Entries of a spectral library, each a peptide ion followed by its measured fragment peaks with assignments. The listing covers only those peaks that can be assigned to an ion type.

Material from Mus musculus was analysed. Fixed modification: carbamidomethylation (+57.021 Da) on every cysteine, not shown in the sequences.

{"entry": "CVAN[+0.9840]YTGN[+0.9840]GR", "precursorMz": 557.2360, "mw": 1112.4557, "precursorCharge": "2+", "MZ": [112.087,133.043,136.076,158.093,175.120,215.114,232.112,232.141,260.107,329.158,330.141,347.168,387.163,404.190,488.211,505.238,668.301,783.328,854.365], "intensity": [3,20,16,7,11,5,100,66,12,5,6,7,5,7,2,8,19,7,16], "assignment": ["Imm-R-NH3","a(1)","Imm-Y","y(1)-NH3","y(1)","y(2)-NH3","a(2)","y(2)","b(2)","y(3)-H2O","y(3)-NH3","y(3)","y(4)-NH3","y(4)","y(5)-NH3","y(5)","y(6)","y(7)","y(8)"]}
Posterior probability: 0.99